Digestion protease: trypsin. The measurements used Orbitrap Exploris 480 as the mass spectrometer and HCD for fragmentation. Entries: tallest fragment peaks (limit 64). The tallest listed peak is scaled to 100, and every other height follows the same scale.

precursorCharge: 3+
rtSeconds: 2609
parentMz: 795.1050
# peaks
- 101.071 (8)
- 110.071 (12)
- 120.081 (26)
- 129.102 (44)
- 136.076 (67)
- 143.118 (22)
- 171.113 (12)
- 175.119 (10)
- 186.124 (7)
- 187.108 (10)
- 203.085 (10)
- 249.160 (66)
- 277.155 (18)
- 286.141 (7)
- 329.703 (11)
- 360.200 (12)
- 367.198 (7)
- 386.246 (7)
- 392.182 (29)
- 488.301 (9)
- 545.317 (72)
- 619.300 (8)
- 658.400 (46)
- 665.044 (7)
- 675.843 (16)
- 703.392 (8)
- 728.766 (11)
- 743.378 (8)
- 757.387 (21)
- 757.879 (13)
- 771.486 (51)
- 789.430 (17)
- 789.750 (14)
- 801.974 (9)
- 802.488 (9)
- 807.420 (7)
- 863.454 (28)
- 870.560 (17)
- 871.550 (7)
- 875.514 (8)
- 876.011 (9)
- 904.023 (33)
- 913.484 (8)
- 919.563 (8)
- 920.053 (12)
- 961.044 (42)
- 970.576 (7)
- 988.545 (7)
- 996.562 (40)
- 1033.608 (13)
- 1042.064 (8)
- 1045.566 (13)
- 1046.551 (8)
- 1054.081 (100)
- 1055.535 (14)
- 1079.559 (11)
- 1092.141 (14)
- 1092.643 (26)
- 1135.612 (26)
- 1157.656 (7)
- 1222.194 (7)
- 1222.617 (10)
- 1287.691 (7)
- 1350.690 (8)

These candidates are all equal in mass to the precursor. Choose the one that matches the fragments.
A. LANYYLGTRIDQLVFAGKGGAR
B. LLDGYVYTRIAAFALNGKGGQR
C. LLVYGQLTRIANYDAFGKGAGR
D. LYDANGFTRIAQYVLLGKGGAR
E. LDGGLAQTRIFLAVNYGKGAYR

D

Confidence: almost certain
Ion assignments:
immonium Q 101.07
immonium F 120.08
immonium Y 136.08
internal LG-CO 143.12
internal LG 171.11
y1+ 175.12
internal GK 186.12
a2+ 249.16
b2+ 277.16
y7++ 329.70
y4+ 360.20
y8++ 386.25
b3+ 392.18
y5+ 488.30
y6+ 545.32
y7+ 658.40
b12++ 675.84
b13++ 757.39
y8+ 771.49
prec-NH3+++ 789.43
y15++ 801.97
b15++ 863.45
y9+ 870.56
y16++ 875.51
y16++ 13C 876.01
y17++ 904.02
y18++ 961.04
y19++ 996.56
y10+ 1033.61
y20-NH3++ 1045.57
y20++ 1054.08
y21++ 1135.61
b11+ 1222.62
b12+ 1350.69